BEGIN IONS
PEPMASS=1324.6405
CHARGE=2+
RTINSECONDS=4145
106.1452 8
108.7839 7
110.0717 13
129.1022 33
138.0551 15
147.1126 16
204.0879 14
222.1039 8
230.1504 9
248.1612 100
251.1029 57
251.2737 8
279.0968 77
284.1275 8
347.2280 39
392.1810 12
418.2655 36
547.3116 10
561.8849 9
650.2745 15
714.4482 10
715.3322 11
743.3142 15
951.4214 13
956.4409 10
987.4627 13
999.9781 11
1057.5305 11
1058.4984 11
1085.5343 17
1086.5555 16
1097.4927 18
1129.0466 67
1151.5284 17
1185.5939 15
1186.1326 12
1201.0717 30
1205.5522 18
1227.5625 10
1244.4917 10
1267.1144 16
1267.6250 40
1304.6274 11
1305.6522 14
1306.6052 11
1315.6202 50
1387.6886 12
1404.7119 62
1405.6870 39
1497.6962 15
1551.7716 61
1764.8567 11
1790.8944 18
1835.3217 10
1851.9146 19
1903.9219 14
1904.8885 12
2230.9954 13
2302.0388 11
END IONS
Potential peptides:
- DYISGGGFSNVFPRPSYQEEAVTK (very high)
Mods: none
Explained intensity: 69%
Bond coverage: 15 of 23
Taxon: Homo sapiens
Labelled peaks:
129.1022: y1-H2O
147.1126: y1
230.1504: y2-H2O
248.1612: y2
251.1029: a2
279.0968: b2
347.2280: y3
392.1810: b3
418.2655: y4
547.3116: y5
650.2745: b7
1085.5343: y20++
1097.4927: b11
1129.0466: y21++
1151.5284: b21++
1185.5939: y22++
1201.0717: b22++
1267.1144: y23++
1267.6250: y23++ iso1
1315.6202: parent-H2O++
1387.6886: y12-NH3
1404.7119: y12
1497.6962: b14
1551.7716: y13
1764.8567: y15
1851.9146: y16
2230.9954: b20
2302.0388: b21

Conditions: Origin (species): Homo sapiens. The technique used to fragment the peptides was HCD.